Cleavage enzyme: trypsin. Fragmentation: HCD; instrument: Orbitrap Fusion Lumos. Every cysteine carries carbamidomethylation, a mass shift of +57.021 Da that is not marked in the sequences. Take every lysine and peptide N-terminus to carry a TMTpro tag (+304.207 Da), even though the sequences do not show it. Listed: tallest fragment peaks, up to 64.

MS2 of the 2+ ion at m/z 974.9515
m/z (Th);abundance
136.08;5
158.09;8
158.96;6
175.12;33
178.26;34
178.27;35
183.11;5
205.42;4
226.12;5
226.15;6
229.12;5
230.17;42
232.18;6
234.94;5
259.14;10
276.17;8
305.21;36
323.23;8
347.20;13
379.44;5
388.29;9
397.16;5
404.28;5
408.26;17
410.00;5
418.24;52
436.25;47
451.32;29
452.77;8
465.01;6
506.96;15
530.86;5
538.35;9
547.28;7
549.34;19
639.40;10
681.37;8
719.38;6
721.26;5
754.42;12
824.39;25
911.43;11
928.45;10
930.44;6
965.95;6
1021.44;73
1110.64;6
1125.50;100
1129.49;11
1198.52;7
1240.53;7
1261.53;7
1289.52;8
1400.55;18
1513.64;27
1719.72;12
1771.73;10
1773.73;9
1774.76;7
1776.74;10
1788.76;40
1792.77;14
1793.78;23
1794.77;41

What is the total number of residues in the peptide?
A total of 13 residues.

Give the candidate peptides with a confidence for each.
1. MLCDSW[+31.9898]CIEAATR: 90%

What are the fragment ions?
1125.50 y9; 1021.44 y8-17; 418.24 y4; 436.25 b1; 305.21 tag ion; 175.12 y1; 1513.64 y12; 824.39 b4; 549.34 b2; 1400.55 y11; 408.26 a1; 347.20 y3; 911.43 b5; 1129.49 b6; 259.14 y2-17; 681.37 a3; 1289.52 b7; 276.17 y2; 158.09 y1-17; 1261.53 a7; 1240.53 y10; 547.28 y5; 1774.76 b12; 965.95 parent-18(2+)